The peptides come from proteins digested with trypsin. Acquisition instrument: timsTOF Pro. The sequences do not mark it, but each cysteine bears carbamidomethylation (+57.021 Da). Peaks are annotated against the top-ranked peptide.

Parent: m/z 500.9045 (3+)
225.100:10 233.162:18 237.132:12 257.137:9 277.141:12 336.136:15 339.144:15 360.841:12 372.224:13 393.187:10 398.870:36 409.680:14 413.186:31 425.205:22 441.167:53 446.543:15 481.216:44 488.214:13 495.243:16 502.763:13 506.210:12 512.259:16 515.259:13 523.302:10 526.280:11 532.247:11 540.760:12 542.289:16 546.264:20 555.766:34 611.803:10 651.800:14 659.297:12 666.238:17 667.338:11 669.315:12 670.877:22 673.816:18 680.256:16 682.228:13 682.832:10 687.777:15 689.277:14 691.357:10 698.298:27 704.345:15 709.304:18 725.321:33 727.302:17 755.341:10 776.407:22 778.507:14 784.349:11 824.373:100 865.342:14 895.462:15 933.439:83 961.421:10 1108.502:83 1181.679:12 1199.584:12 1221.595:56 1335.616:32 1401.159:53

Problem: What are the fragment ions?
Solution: 776.41: y6, 225.10: b2, 441.17: b4, 824.37: b7, 961.42: b8, 481.22: b8++, 1108.50: b9, 1221.60: b10, 1335.62: b11, 673.82: y11-NH3++, 659.30: b11-H2O++, 512.26: HFLN internal

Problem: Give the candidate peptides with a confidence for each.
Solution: {"HSTDHFVHFLNF": 0.99}

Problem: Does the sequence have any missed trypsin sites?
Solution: No missed cleavages.

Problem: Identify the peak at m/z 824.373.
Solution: The peak at m/z 824.373 belongs to b7, i.e. the first 7 residues (HSTDHFV), charge 1+.

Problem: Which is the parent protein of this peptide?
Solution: Uncharacterized protein (SAMN05444388_103127, A0A1M5KLH0), residues 111 to 122.

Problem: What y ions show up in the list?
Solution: y6.